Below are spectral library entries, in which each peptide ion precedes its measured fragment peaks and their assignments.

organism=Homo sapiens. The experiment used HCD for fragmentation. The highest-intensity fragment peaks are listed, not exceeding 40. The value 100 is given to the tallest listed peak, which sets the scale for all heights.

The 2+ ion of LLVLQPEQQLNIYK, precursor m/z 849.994
```text
- 1132.599 (100) = y9+
- 227.175 (66) = b2+
- 326.244 (41) = b3+
- 199.180 (23) = a2+
- 1243.635 (15) = y10-NH3+
- 341.218 (14) = int(VLQ)
- 213.160 (13) = int(LV)
- 242.149 (12) = int(LQ)
- 1373.727 (11)
- 823.434 (11)
- 185.165 (11) = int(LV-CO)
- 710.346 (10) = int(PEQQLN)
- 439.327 (10) = b4+
- 1260.660 (9) = y10+
- 310.176 (9) = y2+
- 454.304 (8) = int(LVLQ)
- 537.304 (8) = y4+
- 567.387 (7) = b5+
- 411.332 (7) = a4+
- 566.803 (7) = y9++
- 355.234 (7)
- 621.822 (6) = y10-H2O++
- 693.323 (6)
- 1361.691 (5)
- 957.508 (4)
- 1115.568 (4) = y9-NH3+
- 239.114 (4)
- 650.387 (3) = y5+
- 355.160 (3) = int(QPE)
- 483.219 (3) = int(QPEQ)
- 806.403 (3)
- 1374.772 (3)
- 281.222 (3)
- 539.394 (3) = a5+
- 778.441 (3) = y6+
- 594.251 (3)
- 147.113 (3) = y1+
- 906.497 (3) = y7+
- 1546.813 (2)
- 155.118 (2)
```
Match confidence: high

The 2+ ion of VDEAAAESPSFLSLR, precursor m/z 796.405
```text
- 1106.589 (100) = y10+
- 906.508 (100) = y8+
- 819.476 (84) = y7+
- 1035.551 (74) = y9+
- 933.456 (68)
- 1177.622 (57) = y11+
- 316.115 (49) = int(DEA)
- 229.119 (40)
- 932.461 (39)
- 747.375 (35)
- 232.141 (35)
- 387.151 (35) = int(DEAA)
- 617.339 (35)
- 201.124 (34) = int(LS)
- 215.103 (33) = b2+
- 618.331 (33)
- 746.383 (28)
- 1233.587 (23)
- 344.145 (23) = b3+
- 415.185 (23) = b4+
- 1362.629 (22)
- 245.077 (19) = int(DE)
- 175.120 (17) = y1+
- 159.092 (17)
- 1248.664 (16) = y12+
- 458.183 (15)
- 486.223 (15) = b5+
- 347.167 (15)
- 1176.564 (13)
- 1119.536 (12)
- 201.088 (12) = int(EA)
- 375.237 (11) = y3+
- 1361.630 (11)
- 441.201 (11)
- 412.161 (10)
- 658.286 (10)
- 630.288 (10)
- 272.125 (9) = int(EAA)
- 136.076 (9)
- 1232.592 (9)
```
Match confidence: high

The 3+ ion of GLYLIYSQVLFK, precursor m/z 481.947
```text
- 136.076 (100) = immonium Y
- 143.118 (46) = a2+
- 249.159 (29)
- 334.175 (28) = b3+
- 277.154 (20) = y2-NH3+
- 294.181 (19) = y2+
- 721.423 (18) = y6+
- 447.260 (15) = b4+
- 407.265 (15) = y3+
- 506.333 (15) = y4+
- 884.487 (14) = y7+
- 147.113 (12) = y1+
- 171.113 (10) = b2+
- 199.180 (7) = int(LI-CO)
- 997.572 (6) = y8+
- 120.081 (6) = immonium F
- 315.166 (6) = int(SQV)
- 129.102 (6) = y1-H2O+
- 216.098 (6) = int(SQ)
- 130.086 (5) = y1-NH3+
- 634.391 (5) = y5+
- 419.265 (5) = a4+
- 617.364 (5) = y5-NH3+
- 101.071 (4) = immonium Q
- 133.086 (4)
- 560.344 (4) = b5+
- 289.154 (4)
- 390.238 (4) = y3-NH3+
- 704.398 (4) = y6-NH3+
- 119.049 (3)
- 213.160 (3) = int(VL)
- 532.348 (3) = a5+
- 428.250 (3) = int(SQVL)
- 227.175 (3) = int(LI)
- 866.477 (2) = y7-H2O+
- 379.160 (2) = int(YSQ)
- 478.230 (2) = int(YSQV)
- 276.170 (2) = y2-H2O+
- 402.239 (2)
- 233.164 (2)
```
Match confidence: high

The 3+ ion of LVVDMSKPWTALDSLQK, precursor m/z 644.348
```text
- 185.165 (100) = a2+
- 537.315 (48)
- 129.103 (44) = y1-H2O+
- 213.160 (42) = b2+
- 1158.618 (30) = y10+
- 216.135 (19) = int(SK)
- 475.290 (12) = y4+
- 244.075 (12)
- 440.264 (11)
- 258.145 (10) = y2-NH3+
- 175.119 (9)
- 373.118 (9)
- 1160.606 (8)
- 120.081 (8)
- 590.317 (8) = y5+
- 707.426 (8)
- 875.474 (7) = y8+
- 219.080 (7) = int(MS)
- 816.428 (7)
- 703.387 (7)
- 110.072 (7)
- 201.124 (6) = int(SL)
- 774.436 (5) = y7+
- 198.125 (5) = int(SK-H2O)
- 215.103 (5) = int(VD)
- 684.337 (5) = int(PWTALD)
- 269.162 (5)
- 215.049 (5)
- 130.087 (4) = y1-NH3+
- 1013.489 (4)
- 275.173 (4) = y2+
- 147.113 (4) = y1+
- 272.172 (4)
- 284.139 (4) = int(PW)
- 1140.614 (4) = y10-H2O+
- 133.044 (4)
- 817.443 (4)
- 159.092 (4) = immonium W
- 472.186 (2)
- 187.108 (2) = int(VD-CO)
```
Match confidence: high

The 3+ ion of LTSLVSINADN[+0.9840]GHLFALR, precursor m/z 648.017
```text
- 254.152 (100)
- 185.130 (91) = int(AL)
- 157.135 (80) = int(AL-CO)
- 173.130 (78) = int(SL-CO)
- 1043.533 (71) = y9+
- 1228.622 (70) = y11+
- 928.505 (68) = y8+
- 201.125 (68) = int(SL)
- 813.478 (60) = y7+
- 614.812 (59) = y11++
- 175.121 (56) = y1+
- 506.314 (56) = y4+
- 136.077 (49)
- 272.162 (47)
- 1114.578 (47) = y10+
- 367.236 (46)
- 120.082 (46) = immonium F
- 300.158 (45)
- 929.495 (40)
- 619.395 (39) = y5+
- 359.243 (37) = y3+
- 714.867 (36) = y13++
- 584.356 (36)
- 433.222 (35)
- 129.103 (31)
- 282.184 (31)
- 1229.610 (29)
- 719.867 (29)
- 557.793 (27) = y10++
- 756.465 (27) = y6+
- 972.545 (25)
- 782.404 (25)
- 110.072 (25) = immonium H
- 606.303 (23) = y11-NH3++
- 324.149 (23)
- 186.089 (23) = int(NA)
- 878.957 (22)
- 228.136 (21) = int(IN)
- 183.114 (21) = int(SL-H2O)
- 729.374 (20)
```
Match confidence: fairly high